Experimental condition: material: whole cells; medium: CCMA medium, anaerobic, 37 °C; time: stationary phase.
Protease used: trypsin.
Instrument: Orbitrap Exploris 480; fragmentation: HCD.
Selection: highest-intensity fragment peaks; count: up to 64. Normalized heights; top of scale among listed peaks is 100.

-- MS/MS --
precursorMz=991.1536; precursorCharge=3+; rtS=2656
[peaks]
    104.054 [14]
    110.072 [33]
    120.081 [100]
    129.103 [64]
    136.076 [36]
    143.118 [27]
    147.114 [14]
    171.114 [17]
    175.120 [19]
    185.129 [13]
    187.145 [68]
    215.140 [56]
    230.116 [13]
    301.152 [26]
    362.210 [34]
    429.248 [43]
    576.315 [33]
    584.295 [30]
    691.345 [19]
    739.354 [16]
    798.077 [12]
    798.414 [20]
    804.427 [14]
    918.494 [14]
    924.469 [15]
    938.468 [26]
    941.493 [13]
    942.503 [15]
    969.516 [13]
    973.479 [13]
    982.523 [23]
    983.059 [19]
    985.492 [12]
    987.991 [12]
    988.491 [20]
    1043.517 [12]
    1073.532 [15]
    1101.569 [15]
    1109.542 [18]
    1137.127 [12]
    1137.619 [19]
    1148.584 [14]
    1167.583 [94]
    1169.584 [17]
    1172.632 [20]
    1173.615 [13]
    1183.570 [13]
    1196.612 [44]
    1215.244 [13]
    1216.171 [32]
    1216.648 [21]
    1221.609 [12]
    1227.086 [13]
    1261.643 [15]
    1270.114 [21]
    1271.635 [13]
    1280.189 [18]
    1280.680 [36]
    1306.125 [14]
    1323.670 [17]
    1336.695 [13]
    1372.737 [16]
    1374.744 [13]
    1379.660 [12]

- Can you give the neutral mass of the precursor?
  Result 2970.439 Da; calc: (m/z − 1.00728) × 3.

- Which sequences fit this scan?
  TLFASSFDQVGNFSFGVPEHIDFPGQK
Est. probability: 99%
Other possibilities: none

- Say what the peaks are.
  y1 +K 147.114 | y4 +PGQ 429.248 | y5 +F 576.315 | y6 +D 691.345 | y7 +I 804.427 | y8 +H 941.493 | y10 +PE 1167.583 | y10++ 584.295 | y12 +GV 1323.670 | y17++ 938.468 | y18++ +V 987.991 | y20++ +DQ 1109.542 | y23++ +SSF 1270.114 | b2 +TL 215.140 | b3 +F 362.210 | y1-H2O 129.103 | y8-NH3 924.469 | y19-NH3++ 1043.517 | a2 187.145 | precursor-NH3+++ 985.492 | Imm-H 110.072 | Imm-F 120.081 | y8 isotope 942.503 | y18++ isotope 988.491

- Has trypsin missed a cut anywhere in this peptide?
  None.

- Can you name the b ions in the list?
  b2 and b3.